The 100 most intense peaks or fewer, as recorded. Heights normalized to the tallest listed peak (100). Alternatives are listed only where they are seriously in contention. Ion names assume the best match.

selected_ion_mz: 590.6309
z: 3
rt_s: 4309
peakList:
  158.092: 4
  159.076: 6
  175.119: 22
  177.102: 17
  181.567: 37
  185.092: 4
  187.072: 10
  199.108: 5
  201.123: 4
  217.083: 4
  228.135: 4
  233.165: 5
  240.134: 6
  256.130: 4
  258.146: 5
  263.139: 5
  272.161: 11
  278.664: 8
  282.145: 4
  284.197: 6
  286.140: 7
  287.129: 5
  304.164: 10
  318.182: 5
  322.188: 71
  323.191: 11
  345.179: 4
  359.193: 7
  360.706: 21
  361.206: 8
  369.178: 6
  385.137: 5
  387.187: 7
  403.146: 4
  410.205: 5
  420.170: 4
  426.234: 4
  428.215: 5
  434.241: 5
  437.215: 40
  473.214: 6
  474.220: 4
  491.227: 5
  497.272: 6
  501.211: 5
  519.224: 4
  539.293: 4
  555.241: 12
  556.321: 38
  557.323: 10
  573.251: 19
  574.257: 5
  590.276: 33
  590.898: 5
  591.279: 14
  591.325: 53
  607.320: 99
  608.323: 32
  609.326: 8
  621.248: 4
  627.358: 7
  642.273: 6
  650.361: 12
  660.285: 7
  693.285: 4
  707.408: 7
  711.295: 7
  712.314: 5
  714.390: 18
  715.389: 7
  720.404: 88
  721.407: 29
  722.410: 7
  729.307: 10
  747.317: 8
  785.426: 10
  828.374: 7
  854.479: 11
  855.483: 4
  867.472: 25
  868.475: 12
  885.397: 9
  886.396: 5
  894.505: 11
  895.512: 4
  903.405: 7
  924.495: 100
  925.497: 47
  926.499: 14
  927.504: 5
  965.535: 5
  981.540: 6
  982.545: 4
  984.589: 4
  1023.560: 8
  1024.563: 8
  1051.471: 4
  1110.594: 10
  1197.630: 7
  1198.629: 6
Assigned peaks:
175.12  y1+ +R
322.19  y2+ +F
437.22  y3+ +D
607.32  y4+ +K[+42.0106]
304.16  y4++
720.40  y5+ +L
360.71  y5++
867.47  y6+ +F
434.24  y6++
924.50  y7+ +G
1023.56  y8+ +V
1110.59  y9+ +S
1197.63  y10+ +S
187.07  b2+ +AD
403.15  b4+ +DT
573.25  b5+ +K[+42.0106]
287.13  b5++
660.29  b6+ +S
747.32  b7+ +S
903.41  b9+ +VG
158.09  y1-NH3+
385.14  b4-H2O+
555.24  b5-H2O+
642.27  b6-H2O+
729.31  b7-H2O+
828.37  b8-H2O+
885.40  b9-H2O+
159.08  a2+
217.08  DT internal
240.13  K[+42.0106]S-H2O internal
258.15  K[+42.0106]S internal
272.16  TK[+42.0106] internal
284.20  LK[+42.0106] internal
286.14  K[+42.0106]D internal
318.18  GFL internal
345.18  K[+42.0106]SS internal
359.19  TK[+42.0106]S internal
369.18  DTK[+42.0106]-H2O internal
387.19  DTK[+42.0106] internal
474.22  DTK[+42.0106]S internal
323.19  y2+ isotope
361.21  y5++ isotope
574.26  b5+ isotope
608.32  y4+ isotope
609.33  y4+ 2nd isotope
721.41  y5+ isotope
722.41  y5+ 2nd isotope
868.48  y6+ isotope
886.40  b9-H2O+ isotope
925.50  y7+ isotope
926.50  y7+ 2nd isotope
927.50  y7+ 3rd isotope
1024.56  y8+ isotope
1198.63  y10+ isotope
Peptide candidates:
  ADDTK[+42.0106]SSVGFLK[+42.0106]DFR 90%
PTMs: acetylation on K5 and acetylation on K12
Formula: C78H120N20O27
Calculated monoisotopic mass: 1768.8632 Da
Precursor error: +4.3 ppm
Share of listed intensity explained: 67%
Source protein: Helicase SEN1 (SEN1, Q00416)
Stretches of unproven order: A1-D2, D3-T4

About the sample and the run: Sample from Saccharomyces cerevisiae. Conditions of this sample: material: cells; medium: medium lacking leucine and uracil. The peptides come from proteins digested with trypsin. Acquisition details: instrument Orbitrap Eclipse, fragmentation HCD.